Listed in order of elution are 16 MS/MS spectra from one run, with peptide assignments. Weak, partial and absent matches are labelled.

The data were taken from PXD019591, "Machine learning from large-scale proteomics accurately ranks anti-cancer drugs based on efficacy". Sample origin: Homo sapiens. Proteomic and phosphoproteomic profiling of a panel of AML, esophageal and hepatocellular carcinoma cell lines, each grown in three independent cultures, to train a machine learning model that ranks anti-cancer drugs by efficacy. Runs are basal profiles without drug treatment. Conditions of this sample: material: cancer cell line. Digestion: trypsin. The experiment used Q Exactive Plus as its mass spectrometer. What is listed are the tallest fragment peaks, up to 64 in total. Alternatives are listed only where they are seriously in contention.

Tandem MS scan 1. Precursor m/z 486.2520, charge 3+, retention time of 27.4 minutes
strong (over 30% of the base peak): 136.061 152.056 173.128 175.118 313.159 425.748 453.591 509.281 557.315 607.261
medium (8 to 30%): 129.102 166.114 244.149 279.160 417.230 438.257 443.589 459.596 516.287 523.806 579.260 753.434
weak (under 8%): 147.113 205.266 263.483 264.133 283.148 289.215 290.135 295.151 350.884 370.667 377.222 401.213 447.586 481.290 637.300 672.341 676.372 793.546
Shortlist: {"RSS[+79.9663]PVPPVPERR": "85%", "RS[+79.9663]SPVPPVPERR": "10%"}
Matched peaks (first sequence):
| m/z | ion |
|---|---|
| 166.114 | y2²⁺ |
| 175.118 | y1 |
| 279.160 | y4²⁺ |
| 313.159 | b3-H3PO4 |
| 377.222 | y6²⁺ |
| 417.230 | y7-NH3²⁺ |
| 425.748 | y7²⁺ |
| 453.591 | prec-H3PO4³⁺ |
| 509.281 | b5-H3PO4 |
| 523.806 | y9²⁺ |
| 557.315 | y4 |
| 579.260 | a5 |
| 607.261 | b5 |
| 753.434 | y6 |

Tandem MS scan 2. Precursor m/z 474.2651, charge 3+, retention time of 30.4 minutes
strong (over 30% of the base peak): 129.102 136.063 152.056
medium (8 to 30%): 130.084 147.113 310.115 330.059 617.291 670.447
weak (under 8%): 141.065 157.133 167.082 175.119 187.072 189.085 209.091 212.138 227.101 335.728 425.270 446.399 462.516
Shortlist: {"KT[+79.9663]PESKPTILVK": "80%", "KTPES[+79.9663]KPTILVK": "5%"}
Matched peaks (first sequence):
| m/z | ion |
|---|---|
| 129.102 | y1-H2O |
| 147.113 | y1 |
| 212.138 | b2-H3PO4 |
| 310.115 | b2 |
| 335.728 | y6²⁺ |
| 670.447 | y6 |

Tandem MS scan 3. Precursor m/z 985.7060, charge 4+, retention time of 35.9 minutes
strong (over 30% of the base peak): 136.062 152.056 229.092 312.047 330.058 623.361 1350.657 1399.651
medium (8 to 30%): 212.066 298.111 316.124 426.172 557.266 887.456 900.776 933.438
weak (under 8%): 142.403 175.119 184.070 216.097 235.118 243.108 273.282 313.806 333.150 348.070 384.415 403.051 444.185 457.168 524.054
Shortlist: {"NNSQIASGQNQPQAAAGSHQLSMGQPHNAAGPS[+79.9663]PHTLR": "50%", "NNSQIASGQNQPQAAAGSHQLS[+79.9663]MGQPHNAAGPSPHTLR": "5%", "NNSQIASGQNQPQAAAGS[+79.9663]HQLSMGQPHNAAGPSPHTLR": "5%"}
Matched peaks (first sequence):
| m/z | ion |
|---|---|
| 175.119 | y1 |
| 212.066 | b2-NH3 |
| 216.097 | SQ internal |
| 229.092 | b2 |
| 235.118 | PH internal |
| 243.108 | QN internal |
| 298.111 | b3-H2O |
| 316.124 | b3 |
| 426.172 | b4-H2O |
| 444.185 | b4 |
| 557.266 | b5 |
| 623.361 | y5 |
| 933.438 | y27³⁺ |
| 1350.657 | y27-H3PO4²⁺ |
| 1399.651 | y27²⁺ |

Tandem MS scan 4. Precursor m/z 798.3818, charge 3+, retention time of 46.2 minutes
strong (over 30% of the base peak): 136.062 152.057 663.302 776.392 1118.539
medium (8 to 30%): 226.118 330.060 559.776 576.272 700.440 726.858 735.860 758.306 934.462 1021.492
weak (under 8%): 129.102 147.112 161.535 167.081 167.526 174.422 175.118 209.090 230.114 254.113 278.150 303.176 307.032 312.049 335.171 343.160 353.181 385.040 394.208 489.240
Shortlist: {"IATQSQIT[+79.9663]PPGTPSSALSSGEQR": "55%", "IATQS[+79.9663]QITPPGTPSSALSSGEQR": "20%", "IAT[+79.9663]QSQITPPGTPSSALSSGEQR": "10%"}
Matched peaks (first sequence):
| m/z | ion |
|---|---|
| 175.118 | y1 |
| 230.114 | TQ internal |
| 303.176 | y2 |
| 343.160 | GTPS internal |
| 353.181 | PPGT internal |
| 489.240 | y4 |
| 559.776 | y11²⁺ |
| 576.272 | y5 |
| 663.302 | y6 |
| 726.858 | y15-H2O²⁺ |
| 735.860 | y15²⁺ |
| 776.392 | y7 |
| 934.462 | y9 |
| 1021.492 | y10 |
| 1118.539 | y11 |

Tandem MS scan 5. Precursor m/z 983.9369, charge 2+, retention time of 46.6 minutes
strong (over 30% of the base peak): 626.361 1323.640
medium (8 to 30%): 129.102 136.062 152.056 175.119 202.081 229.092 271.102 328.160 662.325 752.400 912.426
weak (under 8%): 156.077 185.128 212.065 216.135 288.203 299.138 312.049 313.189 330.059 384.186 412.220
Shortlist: {"NSSLGSPSNLC[+57.0215]GS[+79.9663]PPGSIR": "90%"}
Matched peaks:
| m/z | ion |
|---|---|
| 175.119 | y1 |
| 202.081 | b2 |
| 271.102 | b3-H2O |
| 288.203 | y2 |
| 384.186 | b4-H2O |
| 412.220 | PSNL internal |
| 626.361 | y6 |
| 662.325 | y13-H3PO4²⁺ |
| 752.400 | y8-H3PO4 |
| 912.426 | y9-H3PO4 |
| 1323.640 | y13-H3PO4 |

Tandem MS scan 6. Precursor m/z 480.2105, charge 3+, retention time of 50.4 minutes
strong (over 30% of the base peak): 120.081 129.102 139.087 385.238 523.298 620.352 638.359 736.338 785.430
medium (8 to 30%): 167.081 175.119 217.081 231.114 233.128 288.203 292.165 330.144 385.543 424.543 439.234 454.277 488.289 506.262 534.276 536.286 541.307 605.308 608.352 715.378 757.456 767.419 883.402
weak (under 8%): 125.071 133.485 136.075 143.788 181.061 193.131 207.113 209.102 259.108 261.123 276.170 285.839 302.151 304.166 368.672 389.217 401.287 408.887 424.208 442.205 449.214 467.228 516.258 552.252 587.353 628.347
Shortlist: {"S[+79.9663]PYKFPSS[+79.9663]PLR": "99%"}
Matched peaks:
| m/z | ion |
|---|---|
| 120.081 | immonium F |
| 136.075 | immonium Y |
| 167.081 | b2-H3PO4 |
| 175.119 | y1 |
| 193.131 | y3²⁺ |
| 288.203 | y2 |
| 330.144 | b3-H3PO4 |
| 368.672 | y6²⁺ |
| 389.217 | PYK internal |
| 424.543 | y10³⁺ |
| 439.234 | YKF internal |
| 442.205 | y7²⁺ |
| 454.277 | y4-H3PO4 |
| 536.286 | PYKF internal |
| 541.307 | y5-H3PO4 |
| 552.252 | y4 |
| 605.308 | b5-H3PO4 |
| 638.359 | y6-H3PO4 |
| 736.338 | y6 |
| 785.430 | y7-H3PO4 |
| 883.402 | y7 |

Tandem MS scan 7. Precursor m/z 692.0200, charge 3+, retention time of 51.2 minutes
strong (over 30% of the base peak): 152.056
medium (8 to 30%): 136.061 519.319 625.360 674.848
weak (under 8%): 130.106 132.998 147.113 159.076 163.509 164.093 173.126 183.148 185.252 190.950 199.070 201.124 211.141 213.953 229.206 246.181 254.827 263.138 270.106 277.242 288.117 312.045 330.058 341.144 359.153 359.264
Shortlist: {"ASEAASPLPDS[+79.9663]PGDKLVIVK": "90%"}
Matched peaks:
| m/z | ion |
|---|---|
| 147.113 | y1 |
| 159.076 | b2 |
| 246.181 | y2 |
| 270.106 | b3-H2O |
| 288.117 | b3 |
| 341.144 | b4-H2O |
| 359.153 | b4 |
| 359.264 | y3 |
| 519.319 | y10-H3PO4²⁺ |
| 625.360 | y12-H3PO4²⁺ |

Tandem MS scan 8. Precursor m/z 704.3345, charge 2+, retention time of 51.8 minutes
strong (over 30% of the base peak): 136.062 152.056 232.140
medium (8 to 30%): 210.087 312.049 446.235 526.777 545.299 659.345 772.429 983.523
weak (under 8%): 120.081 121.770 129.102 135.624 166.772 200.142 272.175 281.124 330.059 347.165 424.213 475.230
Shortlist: {"SGIS[+79.9663]PNLNVVDGR": "98%"}
Matched peaks:
| m/z | ion |
|---|---|
| 232.140 | y2 |
| 347.165 | y3 |
| 446.235 | y4 |
| 526.777 | y10-H3PO4²⁺ |
| 545.299 | y5 |
| 659.345 | y6 |
| 772.429 | y7 |
| 983.523 | y9 |

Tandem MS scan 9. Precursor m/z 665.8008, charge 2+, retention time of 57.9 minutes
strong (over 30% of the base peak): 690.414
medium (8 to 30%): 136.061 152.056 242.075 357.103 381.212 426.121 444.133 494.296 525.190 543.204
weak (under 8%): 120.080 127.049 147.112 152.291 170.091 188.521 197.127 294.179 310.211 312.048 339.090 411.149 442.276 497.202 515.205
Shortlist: {"GS[+79.9663]DDSVPVISFK": "90%", "GSDDS[+79.9663]VPVISFK": "10%"}
Matched peaks (first sequence):
| m/z | ion |
|---|---|
| 120.080 | immonium F |
| 127.049 | b2-H3PO4 |
| 147.112 | y1 |
| 197.127 | VP internal |
| 242.075 | b3-H3PO4 |
| 294.179 | y2 |
| 310.211 | PVI internal |
| 357.103 | b4-H3PO4 |
| 381.212 | y3 |
| 444.133 | b5-H3PO4 |
| 494.296 | y4 |
| 543.204 | b6-H3PO4 |
| 690.414 | y6 |

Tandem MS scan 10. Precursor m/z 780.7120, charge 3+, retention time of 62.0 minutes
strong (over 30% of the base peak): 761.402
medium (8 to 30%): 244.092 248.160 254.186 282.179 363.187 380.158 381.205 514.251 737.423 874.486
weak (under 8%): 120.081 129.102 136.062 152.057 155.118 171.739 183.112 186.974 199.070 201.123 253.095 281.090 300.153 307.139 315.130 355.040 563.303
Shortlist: {"S[+79.9663]LVLENVTDTAQDIPTTVDTK": "90%"}
Matched peaks:
| m/z | ion |
|---|---|
| 129.102 | y1-H2O |
| 183.112 | b2-H3PO4 |
| 201.123 | VT internal |
| 244.092 | EN internal |
| 248.160 | y2 |
| 253.095 | a2 |
| 281.090 | b2 |
| 282.179 | b3-H3PO4 |
| 300.153 | PTT internal |
| 315.130 | AQD internal |
| 363.187 | y3 |
| 380.158 | b3 |
| 381.205 | y7²⁺ |
| 514.251 | PTTVD internal |
| 563.303 | y5 |
| 737.423 | b7-H3PO4 |
| 761.402 | y7 |
| 874.486 | y8 |

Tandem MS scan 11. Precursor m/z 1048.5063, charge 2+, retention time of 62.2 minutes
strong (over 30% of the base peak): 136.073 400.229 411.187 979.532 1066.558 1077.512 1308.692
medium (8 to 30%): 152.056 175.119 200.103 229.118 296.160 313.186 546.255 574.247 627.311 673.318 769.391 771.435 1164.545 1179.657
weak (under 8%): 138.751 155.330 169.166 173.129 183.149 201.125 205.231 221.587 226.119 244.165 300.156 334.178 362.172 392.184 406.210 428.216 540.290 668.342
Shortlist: {"QALDYVELSPLTQAS[+79.9663]PQR": "99%"}
Matched peaks:
| m/z | ion |
|---|---|
| 136.073 | immonium Y |
| 173.129 | LS-CO internal |
| 175.119 | y1 |
| 200.103 | b2 |
| 201.125 | LS internal |
| 226.119 | PQ internal |
| 229.118 | LD internal |
| 296.160 | b3-NH3 |
| 300.156 | ALD internal |
| 313.186 | b3 |
| 392.184 | LDY internal |
| 400.229 | y3 |
| 411.187 | b4-NH3 |
| 428.216 | b4 |
| 540.290 | y5-H3PO4 |
| 574.247 | b5-NH3 |
| 668.342 | y6-H3PO4 |
| 673.318 | b6-NH3 |
| 769.391 | y7-H3PO4 |
| 979.532 | y9-H3PO4 |
| 1066.558 | y10-H3PO4 |
| 1077.512 | y9 |
| 1164.545 | y10 |
| 1179.657 | y11-H3PO4 |
| 1308.692 | y12-H3PO4 |

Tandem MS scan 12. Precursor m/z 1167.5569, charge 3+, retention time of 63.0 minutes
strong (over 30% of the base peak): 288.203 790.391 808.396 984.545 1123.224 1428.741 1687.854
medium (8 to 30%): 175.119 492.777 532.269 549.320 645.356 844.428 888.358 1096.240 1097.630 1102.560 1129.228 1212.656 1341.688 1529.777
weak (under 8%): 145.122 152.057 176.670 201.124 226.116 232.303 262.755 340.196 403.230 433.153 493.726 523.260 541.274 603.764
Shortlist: {"EVSSRPST[+79.9663]PGLSVVS[+79.9663]GISATSEDIPNKIEDLR": "10%", "EVSSRPST[+79.9663]PGLS[+79.9663]VVSGISATSEDIPNKIEDLR": "10%", "EVSSRPS[+79.9663]T[+79.9663]PGLSVVSGISATSEDIPNKIEDLR": "5%", "EVS[+79.9663]SRPST[+79.9663]PGLSVVSGISATSEDIPNKIEDLR": "5%"}
Matched peaks (first sequence):
| m/z | ion |
|---|---|
| 175.119 | y1 |
| 201.124 | a2 |
| 288.203 | y2 |
| 340.196 | PNK internal |
| 403.230 | y3 |
| 433.153 | TSED internal |
| 492.777 | y8²⁺ |
| 532.269 | y4 |
| 541.274 | b5-H2O |
| 549.320 | y9²⁺ |
| 645.356 | y5 |
| 844.428 | y15²⁺ |
| 984.545 | y8 |
| 1097.630 | y9 |
| 1212.656 | y10 |
| 1341.688 | y11 |
| 1428.741 | y12 |
| 1529.777 | y13 |
| 1687.854 | y15 |

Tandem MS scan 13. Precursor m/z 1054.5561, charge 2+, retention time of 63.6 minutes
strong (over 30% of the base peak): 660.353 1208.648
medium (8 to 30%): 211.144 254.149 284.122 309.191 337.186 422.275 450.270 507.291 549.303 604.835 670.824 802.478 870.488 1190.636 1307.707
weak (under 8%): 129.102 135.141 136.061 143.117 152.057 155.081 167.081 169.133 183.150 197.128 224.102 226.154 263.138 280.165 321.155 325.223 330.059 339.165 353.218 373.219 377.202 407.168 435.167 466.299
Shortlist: {"GS[+79.9663]PLLGPVVPGPSPIPSVTEK": "90%"}
Matched peaks:
| m/z | ion |
|---|---|
| 129.102 | y1-H2O |
| 155.081 | GP internal |
| 169.133 | PV-CO internal |
| 183.150 | PL-CO internal |
| 197.128 | PV internal |
| 211.144 | PL internal |
| 224.102 | b3-H3PO4 |
| 254.149 | GPV internal |
| 337.186 | b4-H3PO4 |
| 339.165 | PGPS internal |
| 353.218 | GPVV internal |
| 377.202 | y3 |
| 407.168 | a4 |
| 435.167 | b4 |
| 450.270 | b5-H3PO4 |
| 507.291 | b6-H3PO4 |
| 549.303 | PGPSPI internal |
| 604.835 | y12²⁺ |
| 660.353 | y6 |
| 802.478 | b9-H3PO4 |
| 870.488 | y8 |
| 1190.636 | y12-H2O |
| 1208.648 | y12 |
| 1307.707 | y13 |

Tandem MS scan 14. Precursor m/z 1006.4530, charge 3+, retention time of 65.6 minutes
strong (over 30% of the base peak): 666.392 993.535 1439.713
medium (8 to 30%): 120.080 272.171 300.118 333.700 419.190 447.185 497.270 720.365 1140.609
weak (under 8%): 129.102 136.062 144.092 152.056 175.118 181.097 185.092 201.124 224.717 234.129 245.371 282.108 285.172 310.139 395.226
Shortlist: {"KTS[+79.9663]FDQDSDVDIFPSDFPTEPPSLPR": "35%", "KTSFDQDS[+79.9663]DVDIFPSDFPTEPPSLPR": "30%", "KT[+79.9663]SFDQDSDVDIFPSDFPTEPPSLPR": "25%"}
Matched peaks (first sequence):
| m/z | ion |
|---|---|
| 120.080 | immonium F |
| 175.118 | y1 |
| 185.092 | PS internal |
| 201.124 | SL internal |
| 272.171 | y2 |
| 282.108 | PSD-H2O internal |
| 285.172 | y5²⁺ |
| 300.118 | PSD internal |
| 333.700 | y6²⁺ |
| 395.226 | PPSL internal |
| 447.185 | FPSD internal |
| 497.270 | y9²⁺ |
| 666.392 | y6 |
| 720.365 | y13²⁺ |
| 993.535 | y9 |
| 1140.609 | y10 |
| 1439.713 | y13 |

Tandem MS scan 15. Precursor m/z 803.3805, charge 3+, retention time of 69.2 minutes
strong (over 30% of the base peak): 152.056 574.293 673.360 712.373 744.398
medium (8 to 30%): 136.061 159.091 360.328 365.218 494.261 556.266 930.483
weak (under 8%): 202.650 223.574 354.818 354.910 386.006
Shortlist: {"AQS[+79.9663]FDVASVPPVAEWAVPQSSR": "35%", "AQSFDVAS[+79.9663]VPPVAEWAVPQSSR": "25%"}
Matched peaks (first sequence):
| m/z | ion |
|---|---|
| 159.091 | immonium W |
| 365.218 | PPVA internal |
| 494.261 | PPVAE internal |
| 574.293 | y5 |
| 673.360 | y6 |
| 712.373 | y13²⁺ |
| 744.398 | y7 |
| 930.483 | y8 |

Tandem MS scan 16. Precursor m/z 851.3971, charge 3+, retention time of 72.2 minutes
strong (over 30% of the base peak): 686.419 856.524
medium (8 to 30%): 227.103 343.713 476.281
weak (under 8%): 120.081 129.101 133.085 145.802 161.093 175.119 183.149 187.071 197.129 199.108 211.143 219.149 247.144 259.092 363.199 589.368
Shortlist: {"VFPEPTES[+79.9663]GDEGEELGLPLLSTR": "55%", "VFPEPT[+79.9663]ESGDEGEELGLPLLSTR": "35%"}
Matched peaks (first sequence):
| m/z | ion |
|---|---|
| 120.081 | immonium F |
| 175.119 | y1 |
| 183.149 | LP-CO internal |
| 187.071 | EG internal |
| 199.108 | PT internal |
| 211.143 | LP internal |
| 219.149 | a2 |
| 227.103 | PE internal |
| 247.144 | b2 |
| 259.092 | EE internal |
| 343.713 | y6²⁺ |
| 363.199 | y3 |
| 476.281 | y4 |
| 589.368 | y5 |
| 686.419 | y6 |
| 856.524 | y8 |